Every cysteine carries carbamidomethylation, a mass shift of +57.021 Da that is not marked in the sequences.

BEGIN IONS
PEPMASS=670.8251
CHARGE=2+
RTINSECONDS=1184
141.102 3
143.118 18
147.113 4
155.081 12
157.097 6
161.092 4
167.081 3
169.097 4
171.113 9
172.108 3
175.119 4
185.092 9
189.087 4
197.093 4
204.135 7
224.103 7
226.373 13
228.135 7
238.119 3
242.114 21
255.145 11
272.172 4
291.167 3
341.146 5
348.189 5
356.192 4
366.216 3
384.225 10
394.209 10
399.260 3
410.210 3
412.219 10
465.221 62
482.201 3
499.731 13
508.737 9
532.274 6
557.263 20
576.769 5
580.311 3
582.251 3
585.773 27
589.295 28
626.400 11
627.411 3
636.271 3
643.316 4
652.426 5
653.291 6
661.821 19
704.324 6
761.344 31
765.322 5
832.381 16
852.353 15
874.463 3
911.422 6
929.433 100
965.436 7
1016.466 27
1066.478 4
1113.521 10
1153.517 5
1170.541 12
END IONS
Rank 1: GLGPSPAGDGPSGSGK
ID confidence: 0.99
Mods: none | Formula: C55H89N17O22 | Calculated monoisotopic mass: 1339.6368 Da | Error: -0.9 ppm | Share of listed intensity explained: 81% | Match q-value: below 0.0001 | Neutral mass: 1339.636 Da
Peak assignments:
int PA-CO: 141.102
a2: 143.118
y1: 147.113
int GP: 155.081
int PS-CO: 157.097
int PS-H2O: 167.081
int PA: 169.097
b2: 171.113
int PS: 185.092
y2: 204.135
int GPS-H2O: 224.103
b3: 228.135
int GPS: 242.114
y3: 291.167
int PAGD: 341.146
y4: 348.189
a5: 384.225
b5-H2O: 394.209
b5: 412.219
y11++: 465.221
y12-H2O++: 499.731
y12++: 508.737
y6: 532.274
y13++: 557.263
y14-H2O++: 576.769
b7: 580.311
y14++: 585.773
y7: 589.295
parent-H2O++: 661.821
y8: 704.324
y9: 761.344
y10: 832.381
y11-H2O: 911.422
y11: 929.433
y12: 1016.466
y13: 1113.521
y14-NH3: 1153.517
y14: 1170.541

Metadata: Biological source: Homo sapiens. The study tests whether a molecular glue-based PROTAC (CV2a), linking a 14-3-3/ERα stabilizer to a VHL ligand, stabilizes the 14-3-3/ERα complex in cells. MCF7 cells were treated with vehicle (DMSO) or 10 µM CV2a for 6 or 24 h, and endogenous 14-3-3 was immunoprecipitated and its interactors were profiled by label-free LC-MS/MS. Experimental condition: strain: MCF7; material: cells; extract: pan-14-3-3 immunoprecipitation. The protease used was trypsin. Fragmentation: HCD; instrument: Orbitrap Exploris 480.